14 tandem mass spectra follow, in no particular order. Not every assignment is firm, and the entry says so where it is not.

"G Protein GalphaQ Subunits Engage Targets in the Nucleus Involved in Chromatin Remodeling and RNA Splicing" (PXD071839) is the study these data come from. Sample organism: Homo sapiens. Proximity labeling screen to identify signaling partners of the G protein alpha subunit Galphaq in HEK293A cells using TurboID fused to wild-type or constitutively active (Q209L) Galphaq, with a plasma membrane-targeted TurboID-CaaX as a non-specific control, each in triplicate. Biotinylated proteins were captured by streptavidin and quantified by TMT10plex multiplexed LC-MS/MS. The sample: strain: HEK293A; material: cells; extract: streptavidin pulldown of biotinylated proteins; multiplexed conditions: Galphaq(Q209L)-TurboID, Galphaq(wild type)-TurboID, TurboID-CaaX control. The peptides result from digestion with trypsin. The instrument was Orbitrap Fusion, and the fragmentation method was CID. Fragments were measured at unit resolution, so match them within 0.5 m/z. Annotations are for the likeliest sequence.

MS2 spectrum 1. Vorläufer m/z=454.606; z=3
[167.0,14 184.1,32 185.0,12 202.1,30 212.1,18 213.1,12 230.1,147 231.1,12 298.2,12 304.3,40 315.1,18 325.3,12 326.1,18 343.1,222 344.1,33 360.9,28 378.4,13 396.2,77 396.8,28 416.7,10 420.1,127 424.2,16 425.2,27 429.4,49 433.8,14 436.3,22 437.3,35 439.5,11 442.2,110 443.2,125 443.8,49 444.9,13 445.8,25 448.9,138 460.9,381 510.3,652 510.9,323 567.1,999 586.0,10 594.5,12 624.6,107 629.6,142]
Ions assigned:
304.3 y(2)^2+ +K[TMTpro]R
360.9 y(3)^2+ +L
396.2 y(4)^2+ +A
460.9 y(5)^2+ +E
510.3 y(6)^2+ +V
567.1 y(7)^2+ +L
624.6 y(8)^2+ +D
230.1 b(2) +ND
343.1 b(3) +L
442.2 b(4) +V
425.2 b(4)-17
202.1 a(2)
448.9 precursor-18^3+
First choice: NDLVEALK[TMTpro]R, 99%
Theoretical neutral mass: 1360.7999 Da; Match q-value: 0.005; Species: Homo sapiens

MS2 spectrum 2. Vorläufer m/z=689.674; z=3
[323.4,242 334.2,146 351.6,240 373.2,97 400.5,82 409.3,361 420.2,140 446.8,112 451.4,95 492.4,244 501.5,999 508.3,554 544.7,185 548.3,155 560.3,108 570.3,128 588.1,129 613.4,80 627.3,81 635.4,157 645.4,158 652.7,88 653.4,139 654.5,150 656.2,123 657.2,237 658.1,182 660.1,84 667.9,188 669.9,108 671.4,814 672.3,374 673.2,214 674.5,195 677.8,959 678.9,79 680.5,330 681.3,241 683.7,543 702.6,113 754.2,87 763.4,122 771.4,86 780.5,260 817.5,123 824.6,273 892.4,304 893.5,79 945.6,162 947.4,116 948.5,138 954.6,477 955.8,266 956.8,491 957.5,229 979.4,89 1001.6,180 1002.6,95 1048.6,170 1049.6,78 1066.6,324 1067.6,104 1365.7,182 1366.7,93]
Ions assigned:
451.4 y(1) +K[TMTpro]
508.3 y(2) +G
645.4 y(3) +H
323.4 y(3)^2+
817.5 y(5) +N[Deamidated]G
409.3 y(5)^2+
1001.6 y(7) +PS
501.5 y(7)^2+
544.7 y(8)^2+ +S
652.7 y(10)^2+ +ES
824.6 y(14)^2+
420.2 b(1) +[TMTpro]-D
548.3 b(3) +AG
635.4 b(4) +S
763.4 b(5) +Q
892.4 b(6) +E
979.4 b(7) +S
1066.6 b(8) +S
1365.7 b(11) +PSN[Deamidated]
627.3 y(3)-18
771.4 b(13)-18^2+
893.5 b(6) isotope
1002.6 y(7) isotope
1067.6 b(8) isotope
1366.7 b(11) isotope
First choice: [TMTpro]-DAGSQESSPSN[Deamidated]GHGK[TMTpro], 99%
Theoretical neutral mass: 2066.0162 Da; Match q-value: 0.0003; Species: Homo sapiens

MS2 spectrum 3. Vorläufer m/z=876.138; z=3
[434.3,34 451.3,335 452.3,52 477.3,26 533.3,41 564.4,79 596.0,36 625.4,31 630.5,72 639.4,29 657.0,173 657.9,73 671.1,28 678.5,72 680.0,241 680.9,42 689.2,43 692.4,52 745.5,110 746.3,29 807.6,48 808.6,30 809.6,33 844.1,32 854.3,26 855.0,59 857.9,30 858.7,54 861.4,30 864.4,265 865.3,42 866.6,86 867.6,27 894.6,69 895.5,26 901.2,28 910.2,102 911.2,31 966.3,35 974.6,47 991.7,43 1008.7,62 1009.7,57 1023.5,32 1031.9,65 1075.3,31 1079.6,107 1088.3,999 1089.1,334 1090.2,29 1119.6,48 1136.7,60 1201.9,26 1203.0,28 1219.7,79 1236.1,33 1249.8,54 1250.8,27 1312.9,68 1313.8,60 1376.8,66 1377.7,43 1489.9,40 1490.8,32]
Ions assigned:
451.3 y(1) +K[TMTpro]
678.5 y(3) +NI
807.6 y(4) +E
894.6 y(5) +S
1008.7 y(6) +N
1136.7 y(7) +Q
1249.8 y(8) +I
1075.3 y(17)^2+
477.3 b(2) +[TMTpro]-TA
692.4 b(4) +SQ
596.0 b(9)^2+
639.4 b(10)^2+ +S
1376.8 b(11) +V
1489.9 b(12) +I
745.5 b(12)^2+
809.6 b(13)^2+ +Q
866.6 b(14)^2+ +N
910.2 b(15)^2+ +S
1088.3 b(18)^2+ +ENI
1119.6 y(7)-17
680.0 b(11)-18^2+
452.3 y(1) isotope
808.6 y(4) isotope
895.5 y(5) isotope
1250.8 y(8) isotope
1377.7 b(11) isotope
1490.8 b(12) isotope
First choice: [TMTpro]-TASQGPQTDSVIQNSENIK[TMTpro] isolated at M+1, 90%
Theoretical neutral mass: 2624.3903 Da; Species: Homo sapiens

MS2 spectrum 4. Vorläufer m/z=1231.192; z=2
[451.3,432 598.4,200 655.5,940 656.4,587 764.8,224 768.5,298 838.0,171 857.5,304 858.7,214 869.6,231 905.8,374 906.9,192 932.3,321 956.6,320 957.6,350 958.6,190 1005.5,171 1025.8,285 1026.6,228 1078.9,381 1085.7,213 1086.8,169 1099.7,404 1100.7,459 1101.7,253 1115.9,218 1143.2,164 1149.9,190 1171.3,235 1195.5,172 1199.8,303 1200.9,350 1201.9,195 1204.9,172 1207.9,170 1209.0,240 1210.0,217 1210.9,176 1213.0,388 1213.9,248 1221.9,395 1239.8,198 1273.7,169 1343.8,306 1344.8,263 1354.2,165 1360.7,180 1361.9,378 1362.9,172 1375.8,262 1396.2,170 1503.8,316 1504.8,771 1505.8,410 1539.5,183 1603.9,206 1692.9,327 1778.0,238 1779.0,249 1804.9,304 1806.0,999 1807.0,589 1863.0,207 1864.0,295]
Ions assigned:
451.3 y(1) +K[TMTpro]
598.4 y(2) +F
655.5 y(3) +G
768.5 y(4) +I
869.6 y(5) +T
956.6 y(6) +S
1085.7 y(7) +E
1361.9 y(9) +Q[Deamidated]F
1603.9 y(11) +LE
857.5 b(5)
1099.7 b(7) +LE
1375.8 b(9) +Q[Deamidated]F
1504.8 b(10) +E
1692.9 b(12) +ST
1806.0 b(13) +I
1863.0 b(14) +G
1005.5 b(15)^2+ +F
1778.0 a(13)
1221.9 precursor-18^2+
858.7 b(5) isotope
1086.8 y(7) isotope
1362.9 y(9) isotope
1505.8 b(10) isotope
1807.0 b(13) isotope
1864.0 b(14) isotope
First choice: [TMTpro]-VRPAELEQ[Deamidated]FESTIGFK[TMTpro] isolated at M+1, 90%
Theoretical neutral mass: 2459.3557 Da; Species: Homo sapiens

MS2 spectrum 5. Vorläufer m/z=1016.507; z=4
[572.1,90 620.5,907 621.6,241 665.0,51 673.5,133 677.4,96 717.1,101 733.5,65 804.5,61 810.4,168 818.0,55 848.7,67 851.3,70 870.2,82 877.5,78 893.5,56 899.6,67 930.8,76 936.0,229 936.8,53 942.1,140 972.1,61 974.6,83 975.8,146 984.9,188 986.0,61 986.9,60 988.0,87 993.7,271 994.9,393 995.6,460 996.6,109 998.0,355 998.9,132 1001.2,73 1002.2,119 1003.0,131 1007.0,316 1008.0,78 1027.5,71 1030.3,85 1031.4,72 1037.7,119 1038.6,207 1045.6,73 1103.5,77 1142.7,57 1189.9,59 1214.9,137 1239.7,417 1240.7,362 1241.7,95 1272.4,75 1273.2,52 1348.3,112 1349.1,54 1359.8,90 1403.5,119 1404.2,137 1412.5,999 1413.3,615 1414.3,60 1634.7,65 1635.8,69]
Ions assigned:
677.4 y(6)
877.5 y(8) +AE
1045.6 y(10) +PA
1142.7 y(11) +P
1239.7 y(12) +P
620.5 y(12)^2+
1214.9 y(20)^2+
810.4 y(20)^3+
1272.4 y(21)^2+ +D
848.7 y(21)^3+
733.5 b(4)
1103.5 b(7) +NQQ
673.5 b(9)^2+ +NQ
717.1 b(10)^2+ +S
1634.7 b(12) +SD
995.6 b(15)^2+ +PEE
1348.3 b(19)^2+
1412.5 b(20)^2+ +Q
1027.5 y(10)-18
1403.5 b(20)-18^2+
572.1 y(11)^2+ or y(5)-18
1240.7 y(12) isotope
1635.8 b(12) isotope
First choice: [TMTpro]-EVAENQQNQSSDPEEEK[TMTpro]GSQPPPAAESQSSLR isolated at M+1, 75%; [TMTpro]-EVAENQQNQSSDPEEEK[TMTpro]GSQ[Deamidated]PPPAAESQSSLR, 10%
The extra dalton could be deamidation or an isotope peak.
Species: Homo sapiens

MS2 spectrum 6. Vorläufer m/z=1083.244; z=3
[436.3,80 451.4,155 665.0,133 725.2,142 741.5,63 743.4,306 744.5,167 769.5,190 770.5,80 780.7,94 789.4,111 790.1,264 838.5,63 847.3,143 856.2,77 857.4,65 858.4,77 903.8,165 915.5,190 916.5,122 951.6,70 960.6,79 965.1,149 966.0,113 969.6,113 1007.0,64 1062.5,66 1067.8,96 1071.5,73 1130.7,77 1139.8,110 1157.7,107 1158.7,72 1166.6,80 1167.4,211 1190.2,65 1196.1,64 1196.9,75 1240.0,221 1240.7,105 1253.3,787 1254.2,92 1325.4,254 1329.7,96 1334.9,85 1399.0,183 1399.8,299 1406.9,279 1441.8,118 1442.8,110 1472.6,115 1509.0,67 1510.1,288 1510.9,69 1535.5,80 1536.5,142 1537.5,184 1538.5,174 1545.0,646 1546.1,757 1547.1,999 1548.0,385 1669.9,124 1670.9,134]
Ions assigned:
451.4 y(1) +K[TMTpro]
743.4 y(3) +YE
858.4 y(4) +D
915.5 y(5) +G
847.3 y(9)^2+
903.8 y(10)^2+ +L
1196.9 y(15)^2+
1240.0 y(16)^2+ +S
1325.4 y(18)^2+ +GI
1406.9 y(19)^2+ +Y
436.3 b(1) +[TMTpro]-M
769.5 b(4) +YGI
856.2 b(5) +S
969.6 b(6) +L
1167.4 b(15)^2+
1253.3 b(17)^2+ +GD
1334.9 b(18)^2+ +Y
838.5 b(5)-18
741.5 a(4)
725.2 y(7)^2+ or y(3)-18
1329.7 b(9) or y(6)-18
744.5 y(3) isotope
770.5 b(4) isotope
916.5 y(5) isotope
First choice: [TMTpro]-MYGISLC[Carbamidomethyl]Q[Deamidated]AILDETK[TMTpro]GDYEK[TMTpro], 35%; [TMTpro]-MYGISLC[Carbamidomethyl]QAILDETK[TMTpro]GDYEK[TMTpro] isolated at M+1, 5%
The extra dalton could be deamidation or an isotope peak.

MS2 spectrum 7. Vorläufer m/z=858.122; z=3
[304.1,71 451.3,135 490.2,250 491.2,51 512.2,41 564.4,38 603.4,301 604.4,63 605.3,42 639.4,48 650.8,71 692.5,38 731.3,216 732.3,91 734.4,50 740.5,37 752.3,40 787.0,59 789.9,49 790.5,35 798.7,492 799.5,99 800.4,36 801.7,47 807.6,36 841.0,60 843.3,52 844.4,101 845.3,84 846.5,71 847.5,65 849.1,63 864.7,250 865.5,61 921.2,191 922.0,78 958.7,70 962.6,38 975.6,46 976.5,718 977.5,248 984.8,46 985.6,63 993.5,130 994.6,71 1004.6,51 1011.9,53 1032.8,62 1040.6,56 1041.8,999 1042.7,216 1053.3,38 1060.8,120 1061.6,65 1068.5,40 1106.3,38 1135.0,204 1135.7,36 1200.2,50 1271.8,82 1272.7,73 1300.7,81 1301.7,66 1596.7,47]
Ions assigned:
304.1 y(2) +ER
490.2 y(3) +W
603.4 y(4) +L
731.3 y(5) +Q
844.4 y(6) +L
1271.8 y(10)
1596.7 y(13) +P[Oxidation]LV
798.7 y(13)^2+
984.8 y(16)^2+ +ELE
734.4 b(4)
976.5 b(6) +LE
864.7 b(13)^2+
921.2 b(14)^2+ +L
985.6 b(15)^2+ +Q
1041.8 b(16)^2+ +L
1135.0 b(17)^2+ +W
491.2 y(3) isotope
604.4 y(4) isotope
732.3 y(5) isotope
977.5 b(6) isotope
1272.7 y(10) isotope
First choice: [TMTpro]-DGQELEP[Oxidation]LVGEQLLQLWER, 70%

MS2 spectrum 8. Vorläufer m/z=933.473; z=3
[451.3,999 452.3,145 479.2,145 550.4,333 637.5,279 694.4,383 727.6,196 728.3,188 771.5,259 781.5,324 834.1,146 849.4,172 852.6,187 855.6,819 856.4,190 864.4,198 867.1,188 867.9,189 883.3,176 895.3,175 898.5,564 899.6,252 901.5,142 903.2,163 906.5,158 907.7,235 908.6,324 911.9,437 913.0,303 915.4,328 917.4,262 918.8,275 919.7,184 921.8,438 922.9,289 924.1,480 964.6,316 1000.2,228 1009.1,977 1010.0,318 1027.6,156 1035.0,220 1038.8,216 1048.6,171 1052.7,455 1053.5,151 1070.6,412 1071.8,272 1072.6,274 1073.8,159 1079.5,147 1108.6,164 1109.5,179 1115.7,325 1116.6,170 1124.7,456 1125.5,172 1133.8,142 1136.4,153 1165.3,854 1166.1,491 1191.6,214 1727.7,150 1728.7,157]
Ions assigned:
451.3 y(1) +K[TMTpro]
550.4 y(2) +V
637.5 y(3) +S
694.4 y(4) +G
781.5 y(5) +S
852.6 y(6) +A
1070.6 y(8) +SM
479.2 b(2) +[TMTpro]-SS
849.4 b(5) +PC[Carbamidomethyl]L
1108.6 b(8) +STA
771.5 b(12)^2+
1727.7 b(14) +SV
864.4 b(14)^2+
1009.1 b(17)^2+ +SMA
1052.7 b(18)^2+ +S
1124.7 b(20)^2+ +GS
855.6 b(14)-18^2+
964.6 b(16)-18^2+
1000.2 b(17)-18^2+
1115.7 b(20)-18^2+
1165.3 b(21)-18^2+
452.3 y(1) isotope
1728.7 b(14) isotope
First choice: [TMTpro]-SSPC[Carbamidomethyl]LSTASQMSSVSMASGSVK[TMTpro] isolated at M+1, 90%
Theoretical neutral mass: 2796.3953 Da; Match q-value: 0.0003; Species: Homo sapiens

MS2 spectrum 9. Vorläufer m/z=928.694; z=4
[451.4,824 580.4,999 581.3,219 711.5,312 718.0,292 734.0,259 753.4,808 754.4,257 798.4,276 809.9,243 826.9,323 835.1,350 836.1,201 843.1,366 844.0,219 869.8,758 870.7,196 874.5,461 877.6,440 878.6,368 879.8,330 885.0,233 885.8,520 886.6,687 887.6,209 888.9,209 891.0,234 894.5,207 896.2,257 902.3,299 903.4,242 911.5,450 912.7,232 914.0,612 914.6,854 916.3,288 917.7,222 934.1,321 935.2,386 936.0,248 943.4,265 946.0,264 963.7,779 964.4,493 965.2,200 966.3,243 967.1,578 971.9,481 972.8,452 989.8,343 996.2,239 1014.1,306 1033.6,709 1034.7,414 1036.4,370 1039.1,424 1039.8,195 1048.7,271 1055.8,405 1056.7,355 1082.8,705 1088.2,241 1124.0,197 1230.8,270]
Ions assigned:
451.4 y(1) +K[TMTpro]
580.4 y(2) +E
711.5 y(3) +M
798.4 y(4) +S
911.5 y(5) +L
914.0 y(14)^2+
1014.1 y(16)^2+ +SI
874.5 b(5)
943.4 b(14)^2+
971.9 b(15)^2+ +G
1055.8 b(17)^2+ +PA
894.5 y(5)-17
581.3 y(2) isotope
First choice: [TMTpro]-N[Deamidated]SMHVDM[Oxidation]ADEAYSIGPAPSQQSYLSMEK[TMTpro], 55%; [TMTpro]-N[Deamidated]SM[Oxidation]HVDMADEAYSIGPAPSQQSYLSMEK[TMTpro], 30%
The doubt is over which residue is modified.
Species: Homo sapiens

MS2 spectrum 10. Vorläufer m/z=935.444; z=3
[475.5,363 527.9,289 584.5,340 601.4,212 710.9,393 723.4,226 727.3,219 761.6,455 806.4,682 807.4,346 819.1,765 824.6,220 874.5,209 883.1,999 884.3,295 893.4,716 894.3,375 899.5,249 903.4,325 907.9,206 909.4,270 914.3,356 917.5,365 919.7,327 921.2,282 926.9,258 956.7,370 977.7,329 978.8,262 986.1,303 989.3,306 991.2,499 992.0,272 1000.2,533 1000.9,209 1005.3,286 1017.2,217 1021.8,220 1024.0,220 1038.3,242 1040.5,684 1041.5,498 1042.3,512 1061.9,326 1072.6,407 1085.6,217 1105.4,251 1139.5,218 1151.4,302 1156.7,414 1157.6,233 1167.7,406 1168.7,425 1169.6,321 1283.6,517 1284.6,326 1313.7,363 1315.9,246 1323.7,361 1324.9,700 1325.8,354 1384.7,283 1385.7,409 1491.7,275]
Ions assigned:
806.4 y(8)
893.4 y(9) +S
1040.5 y(10) +F
1283.6 y(12) +DQ
710.9 y(13)^2+ +H
1491.7 y(14) +A
917.5 y(17)^2+ +TLQ
991.2 y(18)^2+ +F
723.4 b(4)
1072.6 b(7) +TFT
1313.7 b(9) +LQ
1384.7 b(10) +A
761.6 b(11)^2+ +H
819.1 b(12)^2+ +D
883.1 b(13)^2+ +Q
956.7 b(14)^2+ +F
1000.2 b(15)^2+ +S
1156.7 b(18)^2+ +PFS[Dehydrated]
1315.9 b(22)^2+
807.4 y(8) isotope
894.3 y(9) isotope
1284.6 y(12) isotope
First choice: [TMTpro]-AMTDTFTLQAHDQFSPFS[Dehydrated]SSSGR, 30%; [TMTpro]-AMTDTFTLQAHDQFSPFSS[Dehydrated]SSGR, 15%; [TMTpro]-AMTDTFTLQAHDQFSPFSSS[Dehydrated]SGR, 15%; [TMTpro]-AMTDTFTLQAHDQFSPFSSSS[Dehydrated]GR, 15%
The doubt is over which residue is modified.

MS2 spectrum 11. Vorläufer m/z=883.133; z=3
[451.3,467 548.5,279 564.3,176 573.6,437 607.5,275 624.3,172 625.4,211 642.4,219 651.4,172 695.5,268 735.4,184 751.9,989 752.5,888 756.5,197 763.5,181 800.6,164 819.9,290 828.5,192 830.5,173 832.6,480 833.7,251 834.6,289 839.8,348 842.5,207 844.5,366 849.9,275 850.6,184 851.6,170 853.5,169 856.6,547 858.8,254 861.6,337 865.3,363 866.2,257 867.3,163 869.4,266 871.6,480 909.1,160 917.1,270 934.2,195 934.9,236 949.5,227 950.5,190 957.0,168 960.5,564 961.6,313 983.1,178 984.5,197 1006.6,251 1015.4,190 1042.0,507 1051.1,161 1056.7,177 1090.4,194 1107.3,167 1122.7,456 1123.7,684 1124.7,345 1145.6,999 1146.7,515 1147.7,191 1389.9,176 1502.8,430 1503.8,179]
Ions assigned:
607.5 y(5)
735.4 y(6) +Q
834.6 y(7) +V
949.5 y(8) +D
1145.6 y(10) +PV
573.6 y(10)^2+
844.5 y(14)^2+
909.1 y(15)^2+ +E
1015.4 y(17)^2+ +VL
548.5 b(2) +[TMTpro]-NE
960.5 b(6)
1389.9 b(9) +WDQ
1502.8 b(10) +L
800.6 b(11)^2+ +P
849.9 b(12)^2+ +V
1107.3 b(17)^2+
751.9 b(10)^2+ or y(13)^2+
961.6 b(6) isotope
1503.8 b(10) isotope
First choice: [TMTpro]-NEAVLEWDQLPVDVQN[Deamidated]GFIR, 90%
Theoretical neutral mass: 2646.3614 Da; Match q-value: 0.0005; Species: Homo sapiens

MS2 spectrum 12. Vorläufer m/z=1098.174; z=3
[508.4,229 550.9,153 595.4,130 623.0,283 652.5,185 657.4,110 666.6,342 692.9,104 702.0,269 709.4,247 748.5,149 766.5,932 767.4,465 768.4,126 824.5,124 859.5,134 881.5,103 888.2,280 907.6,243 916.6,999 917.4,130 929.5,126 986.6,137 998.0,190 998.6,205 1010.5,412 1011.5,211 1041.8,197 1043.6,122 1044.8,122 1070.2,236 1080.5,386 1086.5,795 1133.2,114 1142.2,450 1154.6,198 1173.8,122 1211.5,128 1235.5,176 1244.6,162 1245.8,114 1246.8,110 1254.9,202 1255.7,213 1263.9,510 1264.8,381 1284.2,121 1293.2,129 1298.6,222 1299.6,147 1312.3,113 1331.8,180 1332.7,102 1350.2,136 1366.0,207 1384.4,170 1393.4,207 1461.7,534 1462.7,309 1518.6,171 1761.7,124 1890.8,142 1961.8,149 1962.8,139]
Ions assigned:
508.4 y(2) +GK[TMTpro]
595.4 y(3) +S
652.5 y(4) +G
709.4 y(5) +G
766.5 y(6) +G
929.5 y(7) +Y
986.6 y(8) +G
1043.6 y(9) +G
550.9 y(10)^2+ +G
1244.6 y(12) +GS
623.0 y(12)^2+
1331.8 y(13) +S
666.6 y(13)^2+
702.0 y(14)^2+ +A
859.5 y(17)^2+ +GEE
888.2 y(18)^2+ +G
916.6 y(19)^2+ +G
998.0 y(20)^2+ +Y
1041.8 y(21)^2+ +S
1070.2 y(22)^2+ +G
1142.2 y(24)^2+ +SG
1235.5 y(26)^2+ +GE
1366.0 y(29)^2+ +GFG
824.5 b(7)
881.5 b(8) +G
1010.5 b(9) +E
1154.6 b(11) +SG
1211.5 b(12) +G
1298.6 b(13) +S
1461.7 b(14) +Y
1518.6 b(15) +G
1761.7 b(18) +GGE
1890.8 b(19) +E
1961.8 b(20) +A
1393.4 b(31)^2+
907.6 y(19)-18^2+
1133.2 y(24)-18^2+
1173.8 b(26)-18^2+
1312.3 b(29)-18^2+
1263.9 y(27)^2+ or b(27)^2+
1011.5 b(9) isotope
1245.8 y(12) isotope
1299.6 b(13) isotope
1332.7 y(13) isotope
1462.7 b(14) isotope
1962.8 b(20) isotope
First choice: [TMTpro]-GGGSGFGGESGGSYGGGEEASGSGGGYGGGSGK[TMTpro], 99%
Theoretical neutral mass: 3291.4798 Da; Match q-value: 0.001; Species: Homo sapiens

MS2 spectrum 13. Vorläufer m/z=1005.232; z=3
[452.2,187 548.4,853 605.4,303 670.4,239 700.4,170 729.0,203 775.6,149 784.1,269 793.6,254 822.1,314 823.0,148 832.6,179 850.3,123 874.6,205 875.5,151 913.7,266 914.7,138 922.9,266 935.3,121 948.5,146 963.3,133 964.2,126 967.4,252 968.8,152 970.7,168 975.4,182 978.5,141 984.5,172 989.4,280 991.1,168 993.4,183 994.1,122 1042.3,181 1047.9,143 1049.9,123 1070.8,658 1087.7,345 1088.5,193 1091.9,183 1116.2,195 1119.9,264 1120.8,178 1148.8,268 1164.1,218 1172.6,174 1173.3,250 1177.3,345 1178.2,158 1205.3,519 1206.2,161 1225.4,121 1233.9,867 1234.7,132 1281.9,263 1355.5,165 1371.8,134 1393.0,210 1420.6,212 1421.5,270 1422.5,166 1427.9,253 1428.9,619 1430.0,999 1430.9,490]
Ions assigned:
548.4 y(2) +PK[TMTpro]
775.6 y(4) +NL
874.6 y(5) +V
1371.8 y(9)
1428.9 y(10) +G
1172.6 y(16)^2+
1281.9 y(18)^2+ +SM
452.2 b(1) +[TMTpro]-F
670.4 b(3) +SM
967.4 b(6) +PSL
700.4 b(7)^2+ +K[TMTpro]
729.0 b(8)^2+ +G
793.6 b(9)^2+ +E
822.1 b(10)^2+ +G
1070.8 b(14)^2+
1177.3 b(16)^2+ +VN
1233.9 b(17)^2+ +L
First choice: [TMTpro]-FSMPSLK[TMTpro]GEGPE[Carbamidomethyl]VDVNLPK[TMTpro], 45%; [TMTpro]-FSMPSLK[TMTpro]GE[Carbamidomethyl]GPEVDVNLPK[TMTpro], 20%; [TMTpro]-FSMPSLK[TMTpro]GEGPEVD[Carbamidomethyl]VNLPK[TMTpro], 5%
The doubt is over which residue is modified.

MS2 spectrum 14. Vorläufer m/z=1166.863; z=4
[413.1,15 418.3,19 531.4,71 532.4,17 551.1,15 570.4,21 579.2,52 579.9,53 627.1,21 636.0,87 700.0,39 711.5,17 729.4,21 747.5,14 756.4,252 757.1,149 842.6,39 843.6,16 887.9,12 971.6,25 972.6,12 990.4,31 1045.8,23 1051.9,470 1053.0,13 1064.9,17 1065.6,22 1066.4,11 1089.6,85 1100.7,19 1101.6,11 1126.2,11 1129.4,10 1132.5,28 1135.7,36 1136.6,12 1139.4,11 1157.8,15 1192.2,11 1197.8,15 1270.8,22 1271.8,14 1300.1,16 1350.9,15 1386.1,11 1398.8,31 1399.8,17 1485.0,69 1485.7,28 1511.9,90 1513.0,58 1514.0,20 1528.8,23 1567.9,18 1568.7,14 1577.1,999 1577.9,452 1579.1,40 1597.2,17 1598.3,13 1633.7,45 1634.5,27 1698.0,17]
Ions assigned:
1528.8 y(24)^2+
1577.1 y(25)^2+ +P
1051.9 y(25)^3+
1089.6 y(26)^3+ +L
531.4 b(2) +[TMTpro]-II
729.4 b(4) +PT
842.6 b(5) +L
971.6 b(6) +E
1398.8 b(10)
700.0 b(10)^2+
1511.9 b(11) +L
756.4 b(11)^2+
636.0 y(7)^2+ or b(9)^2+
532.4 b(2) isotope
843.6 b(5) isotope
972.6 b(6) isotope
1399.8 b(10) isotope
1513.0 b(11) isotope
First choice: [TMTpro]-IIPTLEEGLQLPSPTATSQLPLESDAVEC[Carbamidomethyl]LN[Deamidated]YQHYK[TMTpro], 40%; [TMTpro]-IIPTLEEGLQLPSPTATSQ[Deamidated]LPLESDAVEC[Carbamidomethyl]LNYQHYK[TMTpro], 20%; [TMTpro]-IIPTLEEGLQLPSPTATSQLPLESDAVEC[Carbamidomethyl]LNYQ[Deamidated]HYK[TMTpro], 20%
The doubt is over which residue is modified.
Species: Homo sapiens